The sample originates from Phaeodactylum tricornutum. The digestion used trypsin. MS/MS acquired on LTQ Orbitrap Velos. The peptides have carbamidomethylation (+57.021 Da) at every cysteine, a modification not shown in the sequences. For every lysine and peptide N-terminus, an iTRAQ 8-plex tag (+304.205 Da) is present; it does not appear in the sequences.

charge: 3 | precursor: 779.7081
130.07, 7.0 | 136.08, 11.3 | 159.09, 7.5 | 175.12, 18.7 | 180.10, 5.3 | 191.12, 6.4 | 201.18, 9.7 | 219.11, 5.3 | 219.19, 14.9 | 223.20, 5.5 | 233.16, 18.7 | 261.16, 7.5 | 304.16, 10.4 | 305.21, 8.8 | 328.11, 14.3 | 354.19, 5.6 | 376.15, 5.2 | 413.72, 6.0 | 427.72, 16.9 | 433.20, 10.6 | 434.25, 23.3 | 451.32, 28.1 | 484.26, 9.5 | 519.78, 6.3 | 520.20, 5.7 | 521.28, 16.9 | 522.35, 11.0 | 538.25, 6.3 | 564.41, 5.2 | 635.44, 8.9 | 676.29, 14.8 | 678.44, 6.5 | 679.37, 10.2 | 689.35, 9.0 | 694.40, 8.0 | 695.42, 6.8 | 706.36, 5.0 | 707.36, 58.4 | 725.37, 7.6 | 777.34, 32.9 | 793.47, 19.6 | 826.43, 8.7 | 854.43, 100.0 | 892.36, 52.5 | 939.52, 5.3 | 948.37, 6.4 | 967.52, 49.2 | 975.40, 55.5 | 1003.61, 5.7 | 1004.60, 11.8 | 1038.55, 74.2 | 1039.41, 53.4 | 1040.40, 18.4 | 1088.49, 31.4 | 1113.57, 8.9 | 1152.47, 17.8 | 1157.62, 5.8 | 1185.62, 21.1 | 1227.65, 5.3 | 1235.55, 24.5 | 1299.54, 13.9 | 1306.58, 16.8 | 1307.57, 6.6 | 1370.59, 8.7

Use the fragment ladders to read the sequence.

The precursor is at m/z 779.7081, its charge is 3+, and its neutral mass is 2336.102 Da.

Take water plus a proton (19.018) as the start and read the y series from the C-terminus:
y1 175.12: +156.10 = R
y2 304.16: +129.04 = E
y3 433.20: +129.04 = E
y5 676.29: +243.09 = possibly D + Q, or E + N, or G + W
y6 777.34: +101.05 = T
y7 892.36: +115.02 = D
y8 1039.41: +147.05 = M(+15.99)
y10 1299.54: +260.13 = possibly L/I + M(+15.99), or P + Y
y11 1370.59: +71.05 = A
End of the y ladder to MH+: 966.52 = unidentified residues

Reading from the N-terminal end, the b series starts at a proton (1.007):
b1 434.25: +433.24 = E with the terminal +304.21
b2 521.28: +87.03 = S
b3 707.36: +186.08 = W
b4 854.43: +147.07 = F
b5 967.52: +113.09 = L/I
b6 1038.55: +71.03 = A
b7 1185.62: +147.07 = F

Joining the ladders at b 1185.62 and y 1039.41: 113.09 = L/I

These singly charged ions give only part of the sequence: ESWFLAFLM[Oxidation]DT[gap 243.09]EER. Read L as L or I.

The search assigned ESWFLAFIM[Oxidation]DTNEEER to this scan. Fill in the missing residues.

243.09 = NE (calculated 243.086)
Total: 2336.094 Da calculated, 2336.102 Da from the precursor.

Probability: 99%
Interpreted peaks: 159.09 is imm W | 175.12 is y1 | 191.12 is int(AF-CO) | 219.11 is int(AF) | 233.16 is int(FL-CO) | 261.16 is int(FL) | 304.16 is y2 | 305.21 is cleaved tag | 376.15 is int(IM[Oxidation]D) | 433.20 is y3 | 434.25 is b1 | 520.20 is y8++ | 521.28 is b2 | 676.29 is y5 | 679.37 is a3 | 689.35 is b3-H2O | 707.36 is b3 | 777.34 is y6 | 826.43 is a4 | 854.43 is b4 | 892.36 is y7 | 939.52 is a5 | 967.52 is b5 | 975.40 is y8-CH4SO | 1038.55 is b6 | 1039.41 is y8 | 1088.49 is y9-CH4SO | 1152.47 is y9 | 1157.62 is a7 | 1185.62 is b7 | 1235.55 is y10-CH4SO | 1299.54 is y10 | 1306.58 is y11-CH4SO | 1370.59 is y11